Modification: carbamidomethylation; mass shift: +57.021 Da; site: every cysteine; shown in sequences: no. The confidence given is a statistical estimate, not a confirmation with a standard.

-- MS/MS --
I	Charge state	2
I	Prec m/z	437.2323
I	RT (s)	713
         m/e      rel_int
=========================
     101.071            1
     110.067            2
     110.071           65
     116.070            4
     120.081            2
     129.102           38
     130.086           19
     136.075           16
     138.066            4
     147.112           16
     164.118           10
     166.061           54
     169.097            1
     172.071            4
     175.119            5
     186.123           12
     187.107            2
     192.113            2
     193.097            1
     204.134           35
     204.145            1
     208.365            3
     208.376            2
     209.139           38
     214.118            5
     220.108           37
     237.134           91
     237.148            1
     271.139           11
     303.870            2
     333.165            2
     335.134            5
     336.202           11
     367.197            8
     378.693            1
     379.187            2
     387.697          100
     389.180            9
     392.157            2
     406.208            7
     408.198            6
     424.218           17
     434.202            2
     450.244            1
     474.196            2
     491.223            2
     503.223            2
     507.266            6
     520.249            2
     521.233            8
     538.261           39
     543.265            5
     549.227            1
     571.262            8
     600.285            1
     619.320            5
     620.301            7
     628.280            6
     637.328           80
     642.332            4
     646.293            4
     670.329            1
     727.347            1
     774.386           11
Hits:
1. VHVNGYGK: 0.99
Modifications: none
Elemental formula: C39H60N12O11
Precursor error: -0.5 ppm
Bond coverage: 7 of 7
Organism: Homo sapiens
Specificity: one end was not made by the enzyme
Order not shown by the fragments: none
Marked peaks: 110.071 = H immonium, 129.102 = y1-18, 130.086 = y1-17, 136.075 = Y immonium, 147.112 = y1, 172.071 = NG internal, 186.123 = y2-18, 187.107 = y2-17, 204.134 = y2, 209.139 = a2, 214.118 = VN internal, 237.134 = b2, 271.139 = VNG internal, 335.134 = NGY internal, 336.202 = b3, 367.197 = y3, 379.187 = y7-17(2+), 387.697 = y7(2+), 392.157 = NGYG internal, 406.208 = y4-18, 408.198 = HVNG internal, 424.218 = y4, 434.202 = VNGY internal, 450.244 = b4, 507.266 = b5, 521.233 = y5-17, 538.261 = y5, 620.301 = y6-17, 637.328 = y6, 642.332 = a6, 670.329 = b6, 727.347 = b7, 774.386 = y7

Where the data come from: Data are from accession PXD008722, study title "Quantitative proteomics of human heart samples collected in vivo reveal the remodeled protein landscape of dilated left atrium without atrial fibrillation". Sample origin: Homo sapiens. Sample conditions: material: right atrium biopsy; clinical group: mitral valve regurgitation; fraction: 12. The digesting enzyme was trypsin. The spectra come from Q Exactive, and fragmentation was by HCD.